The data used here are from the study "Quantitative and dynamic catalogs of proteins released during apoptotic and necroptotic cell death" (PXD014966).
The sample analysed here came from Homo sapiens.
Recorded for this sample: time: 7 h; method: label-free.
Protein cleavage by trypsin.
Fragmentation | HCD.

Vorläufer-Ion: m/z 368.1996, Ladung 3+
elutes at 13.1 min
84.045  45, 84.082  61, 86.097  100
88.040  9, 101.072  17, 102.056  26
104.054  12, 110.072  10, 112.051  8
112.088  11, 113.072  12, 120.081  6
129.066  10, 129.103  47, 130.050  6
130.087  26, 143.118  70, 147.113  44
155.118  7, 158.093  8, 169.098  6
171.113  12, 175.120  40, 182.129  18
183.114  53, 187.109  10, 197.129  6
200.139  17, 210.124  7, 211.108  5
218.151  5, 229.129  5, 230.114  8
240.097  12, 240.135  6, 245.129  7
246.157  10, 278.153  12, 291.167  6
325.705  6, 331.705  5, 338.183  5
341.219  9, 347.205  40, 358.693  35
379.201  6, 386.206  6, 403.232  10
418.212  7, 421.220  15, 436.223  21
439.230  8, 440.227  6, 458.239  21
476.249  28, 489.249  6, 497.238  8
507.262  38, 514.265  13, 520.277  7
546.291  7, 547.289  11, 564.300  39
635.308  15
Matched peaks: 84.05 is imm. E-H2O | 84.08 is imm. K-NH3 | 86.10 is imm. L/I | 101.07 is imm. Q | 102.06 is imm. E | 112.09 is imm. R-NH3 | 120.08 is b2-H2O^2 | 158.09 is y1-NH3 | 175.12 is y1 | 229.13 is y2-NH3 | 230.11 is y4-NH3^2 | 240.14 is b2-NH3 | 246.16 is y2 | 347.21 is y3 | 386.21 is b3 | 458.24 is y4-H2O | 476.25 is y4 | 497.24 is b4-NH3 | 514.27 is b4
Proposed sequence: KQEQLETAR (prob. 0.99)
Modified residues: none; Formula: C45H79N15O17; Error: -0.8 ppm; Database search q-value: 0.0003; Source protein: Glycerol-3-phosphate dehydrogenase, mitochondrial (GPD2, P43304); Observed mass: 1101.577 Da